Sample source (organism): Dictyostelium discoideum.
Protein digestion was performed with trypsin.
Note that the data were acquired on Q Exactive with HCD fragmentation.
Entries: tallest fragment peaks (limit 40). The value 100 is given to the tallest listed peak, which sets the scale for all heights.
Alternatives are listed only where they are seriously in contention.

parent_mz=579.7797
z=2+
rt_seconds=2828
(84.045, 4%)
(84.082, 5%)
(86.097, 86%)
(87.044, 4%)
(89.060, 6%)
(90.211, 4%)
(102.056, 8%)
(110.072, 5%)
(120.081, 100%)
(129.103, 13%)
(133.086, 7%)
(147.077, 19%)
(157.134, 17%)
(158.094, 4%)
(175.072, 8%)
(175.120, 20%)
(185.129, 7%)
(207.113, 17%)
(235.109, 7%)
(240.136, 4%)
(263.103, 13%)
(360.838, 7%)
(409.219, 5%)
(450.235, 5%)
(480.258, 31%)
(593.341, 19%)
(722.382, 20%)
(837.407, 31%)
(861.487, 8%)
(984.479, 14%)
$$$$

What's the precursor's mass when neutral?
1157.545 Da = 2 × (m/z − 1.00728).

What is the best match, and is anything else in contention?
- SSFDEIASFR: high, 99%

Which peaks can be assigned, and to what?
immonium E-18 = 84.045; immonium L/I = 86.097; immonium E = 102.056; immonium F = 120.081; a2 = 147.077; int IA-28 = 157.134; y1-17 = 158.094; b2 = 175.072; y1 = 175.120; int IA = 185.129; int SF-28 = 207.113; int SF = 235.109; int FD = 263.103; y3 = 409.219; y4 = 480.258; y5 = 593.341; y6 = 722.382; y7 = 837.407; y8 = 984.479

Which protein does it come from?
Ras-like protein rasG (rasG, P15064), residues 88 to 97.

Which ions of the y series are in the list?
y1, y3, y4, y5, y6, y7 and y8.

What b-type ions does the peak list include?
b2.

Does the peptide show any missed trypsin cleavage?
Missed sites: 0.